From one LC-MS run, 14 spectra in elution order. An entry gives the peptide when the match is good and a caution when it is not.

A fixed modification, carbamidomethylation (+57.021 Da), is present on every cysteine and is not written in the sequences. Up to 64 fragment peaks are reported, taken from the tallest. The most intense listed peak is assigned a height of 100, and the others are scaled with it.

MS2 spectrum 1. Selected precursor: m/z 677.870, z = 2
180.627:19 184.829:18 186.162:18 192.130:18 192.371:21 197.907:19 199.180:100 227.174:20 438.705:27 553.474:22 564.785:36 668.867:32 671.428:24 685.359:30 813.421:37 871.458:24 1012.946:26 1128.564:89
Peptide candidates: {"IIDSLQTGDKHK": "90%"}
Calculated monoisotopic mass: 1353.7252 Da; Cleavages seen: 3 of 11
Peak labels:
685.359: y6
813.421: y7
1128.564: y10
564.785: y10²⁺
227.174: b2
199.180: a2
668.867: prec-H2O²⁺

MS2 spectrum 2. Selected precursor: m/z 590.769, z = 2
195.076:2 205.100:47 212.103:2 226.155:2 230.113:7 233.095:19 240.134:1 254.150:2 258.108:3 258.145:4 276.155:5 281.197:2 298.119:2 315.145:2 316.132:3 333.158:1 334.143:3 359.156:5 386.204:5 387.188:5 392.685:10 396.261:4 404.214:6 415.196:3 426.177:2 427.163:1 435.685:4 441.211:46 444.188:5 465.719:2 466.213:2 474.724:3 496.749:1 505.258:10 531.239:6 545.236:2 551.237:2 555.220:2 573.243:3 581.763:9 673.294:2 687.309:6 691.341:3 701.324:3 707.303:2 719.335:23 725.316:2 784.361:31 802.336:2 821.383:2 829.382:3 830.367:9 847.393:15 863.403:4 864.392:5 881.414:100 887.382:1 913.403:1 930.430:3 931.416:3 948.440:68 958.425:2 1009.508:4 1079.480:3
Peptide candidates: {"TMTQEWQEK": "99%"}
Calculated monoisotopic mass: 1179.5230 Da; Cleavages seen: 6 of 8
Peak labels:
276.155: y2
404.214: y3
719.335: y5
847.393: y6
948.440: y7
474.724: y7²⁺
1079.480: y8
233.095: b2
334.143: b3
258.145: y2-H2O
386.204: y3-H2O
387.188: y3-NH3
701.324: y5-H2O
829.382: y6-H2O
830.367: y6-NH3
415.196: y6-H2O²⁺
930.430: y7-H2O
931.416: y7-NH3
465.719: y7-H2O²⁺
466.213: y7-NH3²⁺
531.239: y8-H2O²⁺
316.132: b3-H2O
444.188: b4-H2O
205.100: a2
581.763: prec-H2O²⁺
212.103: int(TQ-H2O)
230.113: int(TQ)
258.108: int(QE)
315.145: int(WQ)
359.156: int(TQE)
545.236: int(TQEW)
Likely also present: GIKPPGYYER/2 at m/z 590.31, with b4 396.261, y5 687.309, y6 784.361, y7 881.414, y8 1009.508

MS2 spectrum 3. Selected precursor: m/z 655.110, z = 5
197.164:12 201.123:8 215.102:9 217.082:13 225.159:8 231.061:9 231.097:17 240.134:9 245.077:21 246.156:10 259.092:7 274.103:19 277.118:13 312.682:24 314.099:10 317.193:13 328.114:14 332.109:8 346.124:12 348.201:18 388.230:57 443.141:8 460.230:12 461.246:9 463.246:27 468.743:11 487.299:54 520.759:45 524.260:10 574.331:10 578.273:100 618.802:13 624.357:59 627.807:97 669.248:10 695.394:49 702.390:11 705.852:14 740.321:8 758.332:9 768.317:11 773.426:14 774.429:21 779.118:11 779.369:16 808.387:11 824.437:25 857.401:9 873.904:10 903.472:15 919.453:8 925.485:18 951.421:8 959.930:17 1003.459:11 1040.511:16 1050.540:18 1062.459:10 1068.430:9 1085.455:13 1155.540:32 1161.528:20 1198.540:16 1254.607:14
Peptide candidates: {"SADETAEKTEVKDLNDDGVVDDTEAHVAAAR": "99%"}
Calculated monoisotopic mass: 3270.5124 Da; Cleavages seen: 17 of 30
Peak labels:
246.156: y2
317.193: y3
388.230: y4
487.299: y5
624.357: y6
312.682: y6²⁺
695.394: y7
348.201: y7²⁺
824.437: y8
925.485: y9
463.246: y9²⁺
1040.511: y10
520.759: y10²⁺
1155.540: y11
578.273: y11²⁺
1254.607: y12
627.807: y12²⁺
705.852: y14²⁺
274.103: b3
1062.459: b10
1161.528: b11
873.904: b16²⁺
959.930: b18²⁺
618.802: y12-H2O²⁺
951.421: b18-NH3²⁺
215.102: int(VD)
217.082: int(DT)
231.061: int(DD)
231.097: int(ET)
245.077: int(DE)
314.099: int(DDT-H2O)
328.114: int(DET-H2O)
332.109: int(DDT)
346.124: int(DET)

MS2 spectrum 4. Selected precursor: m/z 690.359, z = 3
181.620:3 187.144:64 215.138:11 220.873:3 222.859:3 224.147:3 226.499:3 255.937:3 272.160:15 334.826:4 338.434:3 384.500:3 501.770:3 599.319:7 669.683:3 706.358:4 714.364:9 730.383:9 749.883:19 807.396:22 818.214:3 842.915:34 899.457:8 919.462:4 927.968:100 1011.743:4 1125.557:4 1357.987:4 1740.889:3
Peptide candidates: {"TIGLADATEPVRDAPQASTR": "90%"}
Calculated monoisotopic mass: 2068.0549 Da; Cleavages seen: 8 of 19
Peak labels:
730.383: y7
599.319: y11²⁺
714.364: y13²⁺
749.883: y14²⁺
807.396: y15²⁺
842.915: y16²⁺
899.457: y17²⁺
927.968: y18²⁺
215.138: b2
272.160: b3
919.462: y18-NH3²⁺
187.144: a2

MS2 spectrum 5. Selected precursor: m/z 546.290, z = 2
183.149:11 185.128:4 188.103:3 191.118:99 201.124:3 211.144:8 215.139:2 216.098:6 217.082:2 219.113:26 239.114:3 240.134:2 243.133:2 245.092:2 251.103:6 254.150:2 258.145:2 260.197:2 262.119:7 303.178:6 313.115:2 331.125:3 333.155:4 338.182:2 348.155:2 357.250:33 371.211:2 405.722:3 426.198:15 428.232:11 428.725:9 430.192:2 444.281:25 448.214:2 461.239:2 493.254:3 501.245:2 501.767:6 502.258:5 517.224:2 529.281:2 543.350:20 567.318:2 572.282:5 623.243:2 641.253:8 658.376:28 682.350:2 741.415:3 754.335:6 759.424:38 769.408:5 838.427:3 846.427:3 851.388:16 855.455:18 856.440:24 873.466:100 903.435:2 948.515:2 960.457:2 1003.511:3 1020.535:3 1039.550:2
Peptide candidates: {"AFNTDVSPIK": "99%"}
Calculated monoisotopic mass: 1090.5659 Da; Cleavages seen: 8 of 9
Peak labels:
260.197: y2
357.250: y3
444.281: y4
543.350: y5
658.376: y6
759.424: y7
873.466: y8
1020.535: y9
219.113: b2
333.155: b3
741.415: y7-H2O
371.211: y7-H2O²⁺
855.455: y8-H2O
856.440: y8-NH3
428.232: y8-H2O²⁺
428.725: y8-NH3²⁺
1003.511: y9-NH3
501.767: y9-H2O²⁺
502.258: y9-NH3²⁺
191.118: a2
183.149: int(PI-CO)
188.103: int(NT-CO)
211.144: int(PI)
216.098: int(NT)
217.082: int(TD)
262.119: int(FN)
313.115: int(NTD-H2O)
331.125: int(NTD)
430.192: int(NTDV)

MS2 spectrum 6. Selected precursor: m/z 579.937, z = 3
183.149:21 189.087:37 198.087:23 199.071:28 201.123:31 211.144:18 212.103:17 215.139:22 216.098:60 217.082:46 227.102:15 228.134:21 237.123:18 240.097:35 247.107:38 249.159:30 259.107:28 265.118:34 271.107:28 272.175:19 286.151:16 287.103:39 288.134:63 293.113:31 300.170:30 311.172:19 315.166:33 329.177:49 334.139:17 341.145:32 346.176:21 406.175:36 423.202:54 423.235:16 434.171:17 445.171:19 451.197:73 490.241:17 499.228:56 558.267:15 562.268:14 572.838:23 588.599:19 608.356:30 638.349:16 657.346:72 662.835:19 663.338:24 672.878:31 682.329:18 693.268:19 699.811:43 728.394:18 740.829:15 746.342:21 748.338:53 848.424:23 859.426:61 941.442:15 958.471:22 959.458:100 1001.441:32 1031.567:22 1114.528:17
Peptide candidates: {"LEPPEEEDDSFFKR": "60%", "anything else": "40%"}
Peak labels:
699.811: y11²⁺
748.338: y12²⁺
499.228: y12³⁺
215.139: a2

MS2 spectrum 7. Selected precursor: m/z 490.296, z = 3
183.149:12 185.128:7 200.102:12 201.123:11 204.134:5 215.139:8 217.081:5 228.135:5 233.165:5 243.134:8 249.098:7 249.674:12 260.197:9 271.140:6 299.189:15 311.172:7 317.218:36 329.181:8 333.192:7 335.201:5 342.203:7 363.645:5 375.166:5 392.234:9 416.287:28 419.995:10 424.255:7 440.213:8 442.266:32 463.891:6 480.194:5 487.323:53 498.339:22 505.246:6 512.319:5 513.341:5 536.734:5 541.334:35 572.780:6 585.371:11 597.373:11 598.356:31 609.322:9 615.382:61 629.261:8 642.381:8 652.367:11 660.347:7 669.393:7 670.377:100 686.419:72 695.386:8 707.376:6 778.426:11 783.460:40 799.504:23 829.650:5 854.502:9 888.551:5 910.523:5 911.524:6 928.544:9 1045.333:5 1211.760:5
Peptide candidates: {"KAELVELAQAVGLK": "99%"}
Calculated monoisotopic mass: 1467.8661 Da; Cleavages seen: 10 of 13
Peak labels:
260.197: y2
317.218: y3
416.287: y4
487.323: y5
615.382: y6
686.419: y7
799.504: y8
928.544: y9
329.181: b3
442.266: b4
541.334: b5
670.377: b6
783.460: b7
392.234: b7²⁺
854.502: b8
598.356: y6-NH3
669.393: y7-NH3
335.201: y7-NH3²⁺
911.524: y9-NH3
311.172: b3-H2O
424.255: b4-H2O
652.367: b6-H2O
513.341: a5
642.381: a6
185.128: int(LA)
200.102: int(AQ)
215.139: int(EL-CO)
228.135: int(AVG)
243.134: int(EL)
271.140: int(AQA)
342.203: int(ELV)

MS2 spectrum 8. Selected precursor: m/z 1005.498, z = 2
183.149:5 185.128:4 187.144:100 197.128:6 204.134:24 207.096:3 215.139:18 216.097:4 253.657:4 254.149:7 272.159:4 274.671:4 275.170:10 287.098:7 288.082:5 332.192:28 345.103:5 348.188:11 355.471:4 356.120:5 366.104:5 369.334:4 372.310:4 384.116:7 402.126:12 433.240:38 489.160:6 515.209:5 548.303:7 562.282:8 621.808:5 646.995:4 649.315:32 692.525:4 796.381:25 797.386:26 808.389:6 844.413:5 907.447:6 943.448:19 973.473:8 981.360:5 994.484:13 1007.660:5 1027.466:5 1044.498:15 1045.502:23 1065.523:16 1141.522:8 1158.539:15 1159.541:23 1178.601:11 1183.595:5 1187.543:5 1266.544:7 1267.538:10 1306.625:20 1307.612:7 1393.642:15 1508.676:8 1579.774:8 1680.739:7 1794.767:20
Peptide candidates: {"IAVM(ox)GSEQLASVMETVGSGK": "90%"}
Calculated monoisotopic mass: 2008.9809 Da; Cleavages seen: 10 of 19
Peak labels:
204.134: y2
348.188: y4
548.303: y6
808.389: y8
907.447: y9
994.484: y10
1065.523: y11
1178.601: y12
1579.774: y16
185.128: b2

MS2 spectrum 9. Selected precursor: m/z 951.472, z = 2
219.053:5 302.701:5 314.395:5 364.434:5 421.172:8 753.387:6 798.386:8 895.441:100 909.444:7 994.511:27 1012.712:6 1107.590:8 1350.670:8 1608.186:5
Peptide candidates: {"TSYSLDQIVPPPNWER": "90%"}
Calculated monoisotopic mass: 1900.9319 Da; Cleavages seen: 5 of 15
Peak labels:
798.386: y6
895.441: y7
994.511: y8
1107.590: y9
1350.670: y11
421.172: b4-H2O

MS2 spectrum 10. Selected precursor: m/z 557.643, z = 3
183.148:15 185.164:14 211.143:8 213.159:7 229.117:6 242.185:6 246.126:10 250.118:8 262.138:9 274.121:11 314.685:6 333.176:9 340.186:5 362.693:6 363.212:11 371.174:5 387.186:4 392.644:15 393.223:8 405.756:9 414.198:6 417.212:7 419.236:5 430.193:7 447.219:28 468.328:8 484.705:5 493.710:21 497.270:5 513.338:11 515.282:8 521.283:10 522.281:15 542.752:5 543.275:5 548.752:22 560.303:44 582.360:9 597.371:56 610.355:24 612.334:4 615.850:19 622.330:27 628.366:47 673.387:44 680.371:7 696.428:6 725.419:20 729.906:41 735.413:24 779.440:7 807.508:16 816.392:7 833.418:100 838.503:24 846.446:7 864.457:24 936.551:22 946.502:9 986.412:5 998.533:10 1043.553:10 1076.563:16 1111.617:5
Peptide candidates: {"IKSALDPLCLLNADK": "99%"}
Calculated monoisotopic mass: 1669.9073 Da; Cleavages seen: 10 of 14
Peak labels:
262.138: y2
333.176: y3
447.219: y4
560.303: y5
673.387: y6
833.418: y7
417.212: y7²⁺
946.502: y8
1043.553: y9
522.281: y9²⁺
242.185: b2
513.338: b5
628.366: b6
314.685: b6²⁺
725.419: b7
363.212: b7²⁺
838.503: b8
998.533: b9
1111.617: b10
430.193: y4-NH3
543.275: y5-NH3
816.392: y7-NH3
610.355: b6-H2O
183.148: int(PL-CO)
211.143: int(PL)
229.117: int(LD)
246.126: int(LC-CO)
274.121: int(LC)
371.174: int(PLC)
387.186: int(SALD)
414.198: int(LNAD)
Likely also present: RIVVEPLELTQAFR/3 at m/z 557.66, with y3 393.223, b4 468.328, y4 521.283, b5 597.371, y5 622.330, y6 735.413, b7 807.508, y7 864.457, b8 936.551

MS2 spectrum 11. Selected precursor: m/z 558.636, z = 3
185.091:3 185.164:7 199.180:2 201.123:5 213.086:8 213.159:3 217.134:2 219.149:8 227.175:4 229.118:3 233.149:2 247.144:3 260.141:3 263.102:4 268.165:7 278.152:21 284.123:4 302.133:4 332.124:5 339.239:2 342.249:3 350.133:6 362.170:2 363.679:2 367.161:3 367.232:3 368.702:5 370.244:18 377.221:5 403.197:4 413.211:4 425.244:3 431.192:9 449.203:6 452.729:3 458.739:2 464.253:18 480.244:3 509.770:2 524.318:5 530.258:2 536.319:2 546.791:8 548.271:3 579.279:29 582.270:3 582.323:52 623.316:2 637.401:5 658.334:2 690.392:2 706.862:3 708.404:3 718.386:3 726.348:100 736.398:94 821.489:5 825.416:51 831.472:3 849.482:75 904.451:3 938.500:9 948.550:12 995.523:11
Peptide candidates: {"KGALPDPGLVFDSVMK": "99%"}
Calculated monoisotopic mass: 1672.8858 Da; Cleavages seen: 10 of 15
Peak labels:
278.152: y2
377.221: y3
464.253: y4
579.279: y5
726.348: y6
363.679: y6²⁺
825.416: y7
413.211: y7²⁺
938.500: y8
995.523: y9
546.791: y10²⁺
370.244: b4
582.323: b6
736.398: b8
368.702: b8²⁺
849.482: b9
425.244: b9²⁺
948.550: b10
260.141: y2-H2O
718.386: b8-H2O
831.472: b9-H2O
342.249: a4
708.404: a8
821.489: a9
185.091: int(PD-CO)
185.164: int(LV-CO)
213.086: int(PD)
213.159: int(LV)
219.149: int(VF-CO)
247.144: int(VF)
263.102: int(FD)
268.165: int(PGL)
284.123: int(DSV-H2O)
302.133: int(DSV)
332.124: int(FDS-H2O)
350.133: int(FDS)
362.170: int(VFD)
367.161: int(PDPG)
367.232: int(PGLV)
449.203: int(VFDS)
480.244: int(PDPGL)

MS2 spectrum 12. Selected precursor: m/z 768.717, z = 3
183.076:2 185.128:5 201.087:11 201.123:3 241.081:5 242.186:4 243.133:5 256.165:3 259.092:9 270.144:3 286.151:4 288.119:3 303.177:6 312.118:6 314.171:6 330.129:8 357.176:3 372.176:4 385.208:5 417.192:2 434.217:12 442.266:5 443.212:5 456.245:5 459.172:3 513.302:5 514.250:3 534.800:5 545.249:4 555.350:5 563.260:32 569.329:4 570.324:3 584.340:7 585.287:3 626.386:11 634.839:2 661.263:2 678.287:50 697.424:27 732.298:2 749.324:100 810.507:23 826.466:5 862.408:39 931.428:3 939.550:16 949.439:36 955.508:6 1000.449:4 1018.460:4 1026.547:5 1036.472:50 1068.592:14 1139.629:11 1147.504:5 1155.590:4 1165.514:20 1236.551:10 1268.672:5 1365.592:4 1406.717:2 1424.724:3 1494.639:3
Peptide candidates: {"IKAELAAIEEAESSLADEMQR": "99%"}
Calculated monoisotopic mass: 2303.1315 Da; Cleavages seen: 17 of 20
Peak labels:
303.177: y2
434.217: y3
563.260: y4
678.287: y5
749.324: y6
862.408: y7
949.439: y8
1036.472: y9
1165.514: y10
1236.551: y11
1365.592: y12
1494.639: y13
242.186: b2
442.266: b4
555.350: b5
626.386: b6
697.424: b7
810.507: b8
939.550: b9
1068.592: b10
534.800: b10²⁺
1139.629: b11
570.324: b11²⁺
1268.672: b12
634.839: b12²⁺
286.151: y2-NH3
417.192: y3-NH3
545.249: y4-H2O
661.263: y5-NH3
732.298: y6-NH3
931.428: y8-H2O
1018.460: y9-H2O
1147.504: y10-H2O
1424.724: b14-H2O
183.076: int(AE-H2O)
185.128: int(LA)
201.087: int(AE)
201.123: int(SL)
241.081: int(EE-H2O)
243.133: int(EL)
256.165: int(LAA)
259.092: int(EE)
288.119: int(AES)
312.118: int(EEA-H2O)
314.171: int(AEL)
330.129: int(EEA)
372.176: int(IEE)
385.208: int(AELA)
443.212: int(AIEE)
459.172: int(EEAE)

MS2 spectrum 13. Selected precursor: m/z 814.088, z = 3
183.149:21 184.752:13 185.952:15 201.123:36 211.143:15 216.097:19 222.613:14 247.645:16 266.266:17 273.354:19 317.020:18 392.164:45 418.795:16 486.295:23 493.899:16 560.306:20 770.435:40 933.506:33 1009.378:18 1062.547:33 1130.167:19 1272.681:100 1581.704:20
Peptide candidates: {"SLSQFLTPFM(ox)PLEYPLQTSPK": "90%"}
Calculated monoisotopic mass: 2439.2396 Da; Cleavages seen: 6 of 20
Peak labels:
560.306: y5
770.435: y7
933.506: y8
1062.547: y9
1272.681: y11
201.123: b2
183.149: int(PL-CO)
211.143: int(PL)
216.097: int(SQ)
392.164: int(PFM(ox))

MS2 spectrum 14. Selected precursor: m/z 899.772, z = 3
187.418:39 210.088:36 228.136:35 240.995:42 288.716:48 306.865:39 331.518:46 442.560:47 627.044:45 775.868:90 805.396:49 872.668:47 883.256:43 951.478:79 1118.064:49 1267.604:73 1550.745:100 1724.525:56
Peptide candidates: {"NYLDWLTQIPWGMQSVENFDIK": "60%", "anything else": "40%"}
Peak labels:
951.478: y8
1267.604: y11
1550.745: y13
775.868: y13²⁺
805.396: b6

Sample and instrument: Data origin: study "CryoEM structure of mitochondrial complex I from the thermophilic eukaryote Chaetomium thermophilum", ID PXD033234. This sample is of Thermochaetoides thermophila origin. Mitochondrial complex I was purified from the thermophilic fungus Chaetomium thermophilum for a cryo-EM structure study. A single proteomic run checks the protein composition of the purified complex. Recorded for this sample: material: purified mitochondrial complex I. The digestion used trypsin. Tandem mass spectra were obtained on Orbitrap Fusion Lumos by means of HCD fragmentation.